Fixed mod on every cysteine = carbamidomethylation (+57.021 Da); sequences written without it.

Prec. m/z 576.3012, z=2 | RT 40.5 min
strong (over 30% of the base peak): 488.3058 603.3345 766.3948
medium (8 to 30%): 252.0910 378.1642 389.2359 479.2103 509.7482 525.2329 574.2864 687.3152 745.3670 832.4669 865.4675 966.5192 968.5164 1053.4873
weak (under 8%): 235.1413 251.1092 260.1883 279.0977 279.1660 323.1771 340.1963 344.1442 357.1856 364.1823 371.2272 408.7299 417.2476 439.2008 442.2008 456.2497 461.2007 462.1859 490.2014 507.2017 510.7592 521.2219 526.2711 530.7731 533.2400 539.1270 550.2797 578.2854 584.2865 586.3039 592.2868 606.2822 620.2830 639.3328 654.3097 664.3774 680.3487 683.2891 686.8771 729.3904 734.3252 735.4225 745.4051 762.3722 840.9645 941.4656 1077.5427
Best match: GQTVYDVELK [0.99]
Mods: none
Molecular formula: C51H82N12O18
Error: +0.7 ppm
Cleavages seen: 6 of 9
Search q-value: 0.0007
Residues the ladder does not order: G1-Q2, E8-K10
Peaks accounted for: y6+ (766.3948), y5+ (603.3345), y4+ (488.3058), y8+ (966.5192), y3+ (389.2359), int. VYD (378.1642), y7+ (865.4675), int. TVYD (479.2103), int. YD (279.0977), y3-H2O+ (371.2272), y5-NH3+ (586.3039), int. DVE (344.1442), y9-NH3+ (1077.5427)

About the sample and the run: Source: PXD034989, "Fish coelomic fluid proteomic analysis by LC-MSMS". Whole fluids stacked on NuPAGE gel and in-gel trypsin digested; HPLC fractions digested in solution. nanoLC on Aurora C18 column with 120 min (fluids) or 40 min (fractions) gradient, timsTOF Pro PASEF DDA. Cleaved with trypsin. MS instrument: timsTOF Pro.